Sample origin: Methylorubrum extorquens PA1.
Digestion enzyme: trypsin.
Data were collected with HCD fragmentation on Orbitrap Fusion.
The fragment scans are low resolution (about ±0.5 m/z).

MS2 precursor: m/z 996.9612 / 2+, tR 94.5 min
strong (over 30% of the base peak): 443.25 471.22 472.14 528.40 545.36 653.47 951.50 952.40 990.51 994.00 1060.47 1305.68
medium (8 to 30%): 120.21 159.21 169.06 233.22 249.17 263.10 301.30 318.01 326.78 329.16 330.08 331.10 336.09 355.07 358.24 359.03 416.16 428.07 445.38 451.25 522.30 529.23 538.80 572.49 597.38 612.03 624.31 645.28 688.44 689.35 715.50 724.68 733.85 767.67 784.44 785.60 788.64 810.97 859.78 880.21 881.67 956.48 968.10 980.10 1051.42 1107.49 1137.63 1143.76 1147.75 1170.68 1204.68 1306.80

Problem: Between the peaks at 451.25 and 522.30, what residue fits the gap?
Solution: The spacing comes out at 71.05. That corresponds to alanine (A), residue mass 71.04.

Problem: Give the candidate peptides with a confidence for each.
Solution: [Gln->pyro-Glu]-QVFIGC[Carbamidomethyl]PASVADQDAFER (firm)

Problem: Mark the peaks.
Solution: 120.21 [Imm-F] | 358.24 [b3] | 443.25 [a4] | 451.25 [y3] | 471.22 [b4] | 522.30 [y4] | 528.40 [b5] | 529.23 [b5 iso1] | 653.47 [y12²⁺] | 688.44 [b6] | 689.35 [b6 iso1] | 951.50 [y8] | 1137.63 [y10] | 1305.68 [y12] | 1306.80 [y12 iso1]

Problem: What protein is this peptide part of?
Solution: Glutamate synthase [NADPH] large chain (gltB, A0AAX3WCW4), residues 180 to 197 (not unique: other genes encoding it, 1).

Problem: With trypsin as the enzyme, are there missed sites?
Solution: Zero missed sites.

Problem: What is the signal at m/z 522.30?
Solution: It is y4 at m/z 522.30: the last 4 residues (AFER), charge 1+.

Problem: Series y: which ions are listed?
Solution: y3, y4, y8, y10 and y12.